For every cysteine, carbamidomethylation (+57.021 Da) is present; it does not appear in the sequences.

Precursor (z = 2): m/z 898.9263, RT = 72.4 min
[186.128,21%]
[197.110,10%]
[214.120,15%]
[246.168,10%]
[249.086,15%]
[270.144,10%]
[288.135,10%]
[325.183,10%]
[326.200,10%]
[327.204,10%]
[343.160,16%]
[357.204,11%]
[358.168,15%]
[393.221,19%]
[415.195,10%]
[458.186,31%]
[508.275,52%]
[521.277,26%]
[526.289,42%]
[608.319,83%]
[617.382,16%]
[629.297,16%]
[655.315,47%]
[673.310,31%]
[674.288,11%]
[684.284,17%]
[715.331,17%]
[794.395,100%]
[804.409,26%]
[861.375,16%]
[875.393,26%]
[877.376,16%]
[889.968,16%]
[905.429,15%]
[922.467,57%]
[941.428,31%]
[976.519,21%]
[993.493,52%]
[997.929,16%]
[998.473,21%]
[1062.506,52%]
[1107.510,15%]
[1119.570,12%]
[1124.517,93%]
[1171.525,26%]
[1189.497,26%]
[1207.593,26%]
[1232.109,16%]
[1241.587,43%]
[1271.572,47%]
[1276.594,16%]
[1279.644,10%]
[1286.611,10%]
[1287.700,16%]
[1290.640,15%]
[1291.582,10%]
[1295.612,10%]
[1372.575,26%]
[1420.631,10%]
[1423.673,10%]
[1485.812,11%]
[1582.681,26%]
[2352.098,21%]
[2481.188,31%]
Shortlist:
1) [Gln->pyro-Glu]-QLSLTM[Oxidation]MAQWSQFAR | 99%
Mods: cyclisation to pyroglutamate on the N-terminus and oxidation on M6
Intensity explained: 47%
Bonds covered: 8 of 14
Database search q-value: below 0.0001
Precursor neutral mass: 1795.838 Da
Fragment matches: y3 (393.221), b5-H2O (508.275), y4 (521.277), b5 (526.289), y5 (608.319), b6-H2O (655.315), b6 (673.310), y6 (794.395), b8 (875.393), y7-NH3 (905.429), y7 (922.467), y8 (993.493), y9-NH3 (1107.510), y9 (1124.517), b10-H2O (1171.525), y10 (1271.572), b11 (1276.594)

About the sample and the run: Protease used: trypsin.